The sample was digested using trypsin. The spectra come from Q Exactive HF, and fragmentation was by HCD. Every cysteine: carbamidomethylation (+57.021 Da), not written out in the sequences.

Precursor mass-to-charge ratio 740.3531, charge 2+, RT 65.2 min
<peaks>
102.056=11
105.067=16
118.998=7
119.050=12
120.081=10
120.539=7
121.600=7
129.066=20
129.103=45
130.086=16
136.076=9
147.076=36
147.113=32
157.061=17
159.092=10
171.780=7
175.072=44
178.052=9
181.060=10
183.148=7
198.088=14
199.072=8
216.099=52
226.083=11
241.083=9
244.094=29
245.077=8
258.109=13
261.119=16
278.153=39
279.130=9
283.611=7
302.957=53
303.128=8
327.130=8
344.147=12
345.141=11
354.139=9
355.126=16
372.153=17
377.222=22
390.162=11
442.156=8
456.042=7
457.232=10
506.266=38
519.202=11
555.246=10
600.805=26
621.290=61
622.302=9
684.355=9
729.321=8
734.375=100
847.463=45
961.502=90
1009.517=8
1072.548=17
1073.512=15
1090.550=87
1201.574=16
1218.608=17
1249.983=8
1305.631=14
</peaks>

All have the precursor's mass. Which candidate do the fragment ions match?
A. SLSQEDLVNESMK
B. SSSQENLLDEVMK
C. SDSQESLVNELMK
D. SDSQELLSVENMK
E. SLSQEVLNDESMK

Choice B, SSSQENLLDEVMK.

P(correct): 99%
Assigned peaks:
| m/z | ion |
|---|---|
| 102.056 | E immonium |
| 129.103 | y1-H2O |
| 130.086 | y1-NH3 |
| 147.076 | a2 |
| 147.113 | y1 |
| 157.061 | b2-H2O |
| 175.072 | b2 |
| 198.088 | internal SQ-H2O |
| 216.099 | internal SQ |
| 244.094 | b3-H2O |
| 245.077 | internal DE |
| 258.109 | internal QE |
| 278.153 | y2 |
| 303.128 | internal SSQ |
| 327.130 | internal SQE-H2O |
| 344.147 | internal DEV |
| 345.141 | internal SQE |
| 372.153 | b4-H2O |
| 377.222 | y3 |
| 390.162 | b4 |
| 457.232 | internal LDEV |
| 506.266 | y4 |
| 519.202 | b5 |
| 600.805 | y10-H2O++ |
| 621.290 | y5 |
| 734.375 | y6 |
| 847.463 | y7 |
| 961.502 | y8 |
| 1073.512 | y9-NH3 |
| 1090.550 | y9 |
| 1201.574 | y10-NH3 |
| 1218.608 | y10 |
| 1305.631 | y11 |